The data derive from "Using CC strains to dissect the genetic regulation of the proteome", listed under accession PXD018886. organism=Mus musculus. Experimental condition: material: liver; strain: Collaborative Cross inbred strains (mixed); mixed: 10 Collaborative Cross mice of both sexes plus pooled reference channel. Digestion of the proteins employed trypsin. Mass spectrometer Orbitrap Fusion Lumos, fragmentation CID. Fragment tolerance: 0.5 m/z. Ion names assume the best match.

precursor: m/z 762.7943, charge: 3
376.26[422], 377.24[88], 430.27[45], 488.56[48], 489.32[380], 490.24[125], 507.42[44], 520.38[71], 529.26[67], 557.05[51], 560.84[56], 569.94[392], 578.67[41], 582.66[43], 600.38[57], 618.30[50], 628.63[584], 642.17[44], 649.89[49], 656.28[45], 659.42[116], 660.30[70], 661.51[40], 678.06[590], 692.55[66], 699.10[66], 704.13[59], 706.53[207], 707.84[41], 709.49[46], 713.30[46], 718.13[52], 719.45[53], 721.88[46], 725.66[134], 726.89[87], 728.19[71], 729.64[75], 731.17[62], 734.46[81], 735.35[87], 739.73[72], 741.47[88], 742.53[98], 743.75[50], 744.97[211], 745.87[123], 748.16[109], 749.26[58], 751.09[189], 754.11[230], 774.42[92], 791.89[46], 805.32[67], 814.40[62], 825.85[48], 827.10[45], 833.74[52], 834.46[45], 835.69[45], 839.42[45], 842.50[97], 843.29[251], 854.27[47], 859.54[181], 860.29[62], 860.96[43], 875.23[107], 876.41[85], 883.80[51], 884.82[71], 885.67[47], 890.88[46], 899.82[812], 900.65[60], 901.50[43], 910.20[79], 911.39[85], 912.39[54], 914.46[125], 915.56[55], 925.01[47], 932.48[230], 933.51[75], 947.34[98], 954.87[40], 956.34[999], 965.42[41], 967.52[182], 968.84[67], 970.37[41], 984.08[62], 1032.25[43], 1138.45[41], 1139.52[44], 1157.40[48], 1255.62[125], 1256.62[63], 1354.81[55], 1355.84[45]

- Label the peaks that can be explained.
  y1 +K(tmt) (376.26), y2 +I (489.32), y4 +GL (659.42), y5 +D (774.42), y7 +GT (932.48), b2 +(tmt)-SL (430.27), b4 +AV (600.38), b6 +LE (842.50), b9^2+ +GAS (529.26), b11 +VV (1255.62), b11^2+ (628.63), b12 +V (1354.81), b12^2+ (678.06), b13^2+ +G (706.53), b17^2+ (899.82), b18^2+ +I (956.34), y7-H2O (914.46), b10-H2O^2+ (569.94), b14-H2O^2+ (748.16), y1 isotope (377.24), y2 isotope (490.24), y7 isotope (933.51), b11 isotope (1256.62), b12 isotope (1355.84)

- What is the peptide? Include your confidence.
  (tmt)-SLAVLEGASVVVGTDGLIK(tmt), probability 0.99